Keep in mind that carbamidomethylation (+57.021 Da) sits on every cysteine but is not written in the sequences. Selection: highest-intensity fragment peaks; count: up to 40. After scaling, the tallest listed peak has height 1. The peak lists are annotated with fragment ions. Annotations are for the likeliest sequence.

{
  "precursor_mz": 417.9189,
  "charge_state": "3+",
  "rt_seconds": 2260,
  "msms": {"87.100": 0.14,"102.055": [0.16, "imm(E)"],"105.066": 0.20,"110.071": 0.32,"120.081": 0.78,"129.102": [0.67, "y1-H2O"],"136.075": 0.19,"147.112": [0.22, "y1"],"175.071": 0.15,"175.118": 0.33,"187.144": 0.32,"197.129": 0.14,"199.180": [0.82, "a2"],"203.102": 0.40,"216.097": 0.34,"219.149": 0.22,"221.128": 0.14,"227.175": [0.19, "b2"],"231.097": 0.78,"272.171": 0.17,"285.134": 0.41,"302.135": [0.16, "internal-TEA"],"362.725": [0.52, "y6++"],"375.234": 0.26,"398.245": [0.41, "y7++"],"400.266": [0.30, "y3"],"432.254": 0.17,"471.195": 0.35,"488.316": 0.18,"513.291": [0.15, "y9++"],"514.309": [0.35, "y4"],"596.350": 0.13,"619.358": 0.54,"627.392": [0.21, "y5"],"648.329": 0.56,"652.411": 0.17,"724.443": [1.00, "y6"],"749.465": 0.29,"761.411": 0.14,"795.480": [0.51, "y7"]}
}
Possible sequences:
1. LLTEAPLNPRK 99%
Modified residues: none | Share of listed intensity explained: 42% | Backbone bonds with an ion: 7 of 10 | Residues the ladder does not order: T3-E4, P9-R10

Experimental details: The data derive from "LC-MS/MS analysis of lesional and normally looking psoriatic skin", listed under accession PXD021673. Taxonomy: Homo sapiens. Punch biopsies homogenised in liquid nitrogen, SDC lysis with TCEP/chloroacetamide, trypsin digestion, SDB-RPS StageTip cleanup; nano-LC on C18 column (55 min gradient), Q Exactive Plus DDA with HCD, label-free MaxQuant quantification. Experimental condition: material: healthy skin; clinical group: healthy volunteer. The proteins were cleaved with trypsin. Fragment ions were generated by HCD.